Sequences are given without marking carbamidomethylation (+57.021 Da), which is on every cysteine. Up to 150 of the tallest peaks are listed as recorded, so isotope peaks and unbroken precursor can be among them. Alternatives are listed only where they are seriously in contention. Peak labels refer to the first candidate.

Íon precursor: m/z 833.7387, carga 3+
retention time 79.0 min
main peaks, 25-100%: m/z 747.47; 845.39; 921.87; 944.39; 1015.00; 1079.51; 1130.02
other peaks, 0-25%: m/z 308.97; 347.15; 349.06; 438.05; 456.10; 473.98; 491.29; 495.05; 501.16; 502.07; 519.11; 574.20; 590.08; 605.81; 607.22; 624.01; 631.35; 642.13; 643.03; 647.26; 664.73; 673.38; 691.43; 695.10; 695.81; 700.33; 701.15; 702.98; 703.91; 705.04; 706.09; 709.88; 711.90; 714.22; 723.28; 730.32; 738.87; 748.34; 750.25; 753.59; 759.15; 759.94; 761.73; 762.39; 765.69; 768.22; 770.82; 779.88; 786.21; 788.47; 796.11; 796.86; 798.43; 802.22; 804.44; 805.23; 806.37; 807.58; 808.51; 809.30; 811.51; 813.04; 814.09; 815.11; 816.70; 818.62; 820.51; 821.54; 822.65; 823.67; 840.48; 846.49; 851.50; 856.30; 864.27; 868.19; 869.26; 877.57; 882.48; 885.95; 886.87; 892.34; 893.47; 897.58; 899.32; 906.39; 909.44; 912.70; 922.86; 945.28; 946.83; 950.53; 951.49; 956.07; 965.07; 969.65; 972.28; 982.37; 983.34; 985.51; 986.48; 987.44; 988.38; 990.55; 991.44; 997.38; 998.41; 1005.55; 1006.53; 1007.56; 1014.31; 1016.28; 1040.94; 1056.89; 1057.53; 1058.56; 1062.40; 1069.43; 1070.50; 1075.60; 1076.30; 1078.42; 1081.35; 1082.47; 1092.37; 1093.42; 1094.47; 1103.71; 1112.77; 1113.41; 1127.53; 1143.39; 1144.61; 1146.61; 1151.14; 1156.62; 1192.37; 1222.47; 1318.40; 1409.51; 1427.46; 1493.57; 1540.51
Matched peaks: 349.06 y(3) +SDK, 868.19 y(7), 982.37 y(8) +N, 703.91 y(12)^2, 1493.57 y(13) +S, 747.47 y(13)^2, 990.55 y(17)^2, 519.11 b(5), 892.34 b(8) +PEF, 1005.55 b(9) +L, 1092.37 b(10) +S, 897.58 b(16)^2, 1075.60 b(19)^2 +DQI, 700.33 b(13)-H2O^2, 893.47 b(8) M+1, 983.34 y(8) M+1, 1093.42 b(10) M+1
Sequence: VNFGTPEFLSPEVVNYDQISDK isolated at M+1 70%; VN(deam)FGTPEFLSPEVVNYDQISDK 15%
Observed mass: 2498.194 Da (M+1 peak)

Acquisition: The protease used was trypsin. The peptide ions were fragmented by CID. Expect fragment mass errors of up to 0.5 m/z.